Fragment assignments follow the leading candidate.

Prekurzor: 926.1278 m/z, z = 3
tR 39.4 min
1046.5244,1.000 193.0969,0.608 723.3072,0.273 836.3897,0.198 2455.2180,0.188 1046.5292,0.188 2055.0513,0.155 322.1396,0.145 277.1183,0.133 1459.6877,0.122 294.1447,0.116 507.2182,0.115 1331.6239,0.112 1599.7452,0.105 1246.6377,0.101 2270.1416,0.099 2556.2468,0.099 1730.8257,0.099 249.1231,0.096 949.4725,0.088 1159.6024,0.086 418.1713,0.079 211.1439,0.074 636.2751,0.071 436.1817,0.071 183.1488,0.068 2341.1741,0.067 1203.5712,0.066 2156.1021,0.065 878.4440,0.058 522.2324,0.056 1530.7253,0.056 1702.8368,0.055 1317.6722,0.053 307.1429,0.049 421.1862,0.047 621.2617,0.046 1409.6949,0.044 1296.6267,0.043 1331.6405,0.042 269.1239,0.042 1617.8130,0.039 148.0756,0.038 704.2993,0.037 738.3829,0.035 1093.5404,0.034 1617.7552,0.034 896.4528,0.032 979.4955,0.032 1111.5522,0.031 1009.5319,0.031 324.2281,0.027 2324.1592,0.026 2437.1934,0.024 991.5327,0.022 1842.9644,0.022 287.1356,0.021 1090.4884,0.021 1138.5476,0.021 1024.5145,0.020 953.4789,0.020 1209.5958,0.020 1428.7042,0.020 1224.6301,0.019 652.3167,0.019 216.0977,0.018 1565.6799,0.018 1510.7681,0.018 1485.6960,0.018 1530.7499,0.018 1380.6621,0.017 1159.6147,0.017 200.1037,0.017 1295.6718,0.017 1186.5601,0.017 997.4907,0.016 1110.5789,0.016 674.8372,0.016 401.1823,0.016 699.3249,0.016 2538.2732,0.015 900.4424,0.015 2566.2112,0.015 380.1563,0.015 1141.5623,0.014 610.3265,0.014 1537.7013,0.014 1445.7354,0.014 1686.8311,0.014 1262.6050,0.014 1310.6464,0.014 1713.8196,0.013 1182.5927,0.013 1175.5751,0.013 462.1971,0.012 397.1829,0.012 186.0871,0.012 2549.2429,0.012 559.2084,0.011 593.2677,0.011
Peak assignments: 307.1429 [y2] | 421.1862 [y3] | 522.2324 [y4] | 636.2751 [y5] | 723.3072 [y6] | 836.3897 [y7] | 949.4725 [y8] | 1046.5292 [y9] | 1159.6147 [y10] | 1246.6377 [y11] | 1317.6722 [y12] | 1445.7354 [y13] | 1842.9644 [y16] | 979.4955 [y17(2+)] | 2055.0513 [y18] | 2156.1021 [y19] | 2270.1416 [y20] | 2341.1741 [y21] | 2455.2180 [y22] | 2556.2468 [y23] | 322.1396 [b2] | 436.1817 [b3] | 507.2182 [b4] | 621.2617 [b5] | 1090.4884 [b9] | 1203.5712 [b10] | 1331.6405 [b11] | 1459.6877 [b12] | 1530.7253 [b13] | 1617.7552 [b14] | 1730.8257 [b15] | 1428.7042 [y13-NH3] | 2324.1592 [y21-NH3] | 2437.1934 [y22-H2O] | 2538.2732 [y23-H2O] | 418.1713 [b3-H2O] | 704.2993 [b6-H2O] | 1599.7452 [b14-H2O] | 1713.8196 [b15-NH3] | 193.0969 [a1] | 294.1447 [a2] | 593.2677 [a5] | 1175.5751 [a10] | 1702.8368 [a15] | 183.1488 [internal LP-CO] | 186.0871 [internal NA] | 200.1037 [internal QA] | 211.1439 [internal LP] | 216.0977 [internal TN] | 269.1239 [internal TNA-H2O] | 287.1356 [internal TNA] | 324.2281 [internal LPL] | 610.3265 [internal PDRLQ] | 738.3829 [internal PDRLQQ]
Best hit: [Carbamidomethyl]-YTNANTPDRLQQASLPLLSNTNC[Carbamidomethyl]K
Estimated probability: 85%
Chemical formula: C116H190N36O41S; Monoisotopic mass: 2775.3610 Da; Mass error: +0.2 ppm; Explained intensity: 64%; Bond coverage: 22 of 23; Order not shown by the fragments: C23-K24

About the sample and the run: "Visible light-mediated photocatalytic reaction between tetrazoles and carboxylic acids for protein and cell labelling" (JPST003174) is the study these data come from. enzyme=trypsin. Fragmentation type: HCD.